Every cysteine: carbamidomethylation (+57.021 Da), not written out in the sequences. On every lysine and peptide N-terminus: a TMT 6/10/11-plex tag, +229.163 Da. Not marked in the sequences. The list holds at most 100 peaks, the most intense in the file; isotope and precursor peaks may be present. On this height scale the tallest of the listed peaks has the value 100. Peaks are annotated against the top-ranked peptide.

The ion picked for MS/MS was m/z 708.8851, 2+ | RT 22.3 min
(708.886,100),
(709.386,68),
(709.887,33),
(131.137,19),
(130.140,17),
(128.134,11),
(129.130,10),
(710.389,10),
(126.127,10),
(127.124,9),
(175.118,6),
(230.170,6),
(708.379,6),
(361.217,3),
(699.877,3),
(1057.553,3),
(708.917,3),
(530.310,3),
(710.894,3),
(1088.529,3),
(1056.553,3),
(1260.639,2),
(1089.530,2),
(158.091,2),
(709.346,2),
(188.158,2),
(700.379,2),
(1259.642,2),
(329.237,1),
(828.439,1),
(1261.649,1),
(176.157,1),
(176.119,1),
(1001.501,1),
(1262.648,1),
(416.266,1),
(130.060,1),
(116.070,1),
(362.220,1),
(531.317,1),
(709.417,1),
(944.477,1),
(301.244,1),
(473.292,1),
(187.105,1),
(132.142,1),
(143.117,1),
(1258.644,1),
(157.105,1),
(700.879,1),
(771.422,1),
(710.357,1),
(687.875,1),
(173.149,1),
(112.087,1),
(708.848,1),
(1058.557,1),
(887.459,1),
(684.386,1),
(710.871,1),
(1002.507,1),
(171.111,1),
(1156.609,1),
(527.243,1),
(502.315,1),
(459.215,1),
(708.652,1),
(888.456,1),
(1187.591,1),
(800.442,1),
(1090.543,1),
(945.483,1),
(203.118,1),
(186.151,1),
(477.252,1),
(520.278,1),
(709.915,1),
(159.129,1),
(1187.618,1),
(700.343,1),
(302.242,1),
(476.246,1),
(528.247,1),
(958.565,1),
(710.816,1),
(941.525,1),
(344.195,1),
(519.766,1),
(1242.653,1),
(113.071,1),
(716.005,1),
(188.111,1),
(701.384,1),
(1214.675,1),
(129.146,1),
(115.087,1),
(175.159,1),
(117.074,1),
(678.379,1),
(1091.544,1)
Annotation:
y(1)+ +R 175.118
y(3)+ +VS 361.217
y(4)+ +D 476.246
y(9)+ 887.459
y(10)+ +G 944.477
y(11)+ +G 1001.501
y(12)+ +S 1088.529
b(1)+ +V 329.237
b(2)+ +S 416.266
b(3)+ +G 473.292
b(4)+ +G 530.310
b(6)+ +PG 684.386
b(7)+ +S 771.422
b(8)+ +G 828.439
b(9)+ +L 941.525
b(10)+ +D 1056.553
b(12)+ +VS 1242.653
y(1)-NH3+ 158.091
y(3)-NH3+ 344.195
y(4)-NH3+ 459.215
a(1)+ 301.244
a(4)+ 502.315
a(8)+ 800.442
precursor-H2O++ 699.877
precursor++ 708.886
GL-CO internal 143.117
GL internal 171.111
VS internal 187.105
PGSGLD internal 527.243
immonium R-NH3 112.087
tag ion 230.170
reporter ion 126.127
reporter ion 127.124
reporter ion 128.134
reporter ion 129.130
reporter ion 129.146
reporter ion 130.140
reporter ion 131.137
reporter ion 13C 132.142
y(1)+ 13C 176.119
y(3)+ 13C 362.220
PGSGLD internal 13C 528.247
b(4)+ 13C 531.317
precursor-H2O++ 13C 700.379
precursor-H2O++ 13C2 700.879
precursor-H2O++ 13C3 701.384
precursor++ 13C 709.386
precursor++ 13C2 709.887
precursor++ 13C3 710.389
y(9)+ 13C 888.456
y(10)+ 13C 945.483
y(11)+ 13C 1002.507
b(10)+ 13C 1057.553
b(10)+ 13C2 1058.557
y(12)+ 13C 1089.530
y(12)+ 13C2 1090.543
y(12)+ 13C3 1091.544
What it could be:
* VSGGPGSGLDVSR	99%
Molecular formula: C56[13C]4H102N17[15N]O21; Monoisotopic mass: 1415.7571 Da; Precursor mass error: -1.1 ppm; Intensity explained: 90%

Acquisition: Experimental condition: organism: Haematococcus pluvialis; material: extracellular vesicles from culture medium; treatment: high light (350 µmol/m2/s) and sodium acetate (45 mM) stress; extract: exosome protein extraction kit, tryptic peptides; method: TMT labelling, HPLC fractionation, LC-MS/MS. Digest: trypsin.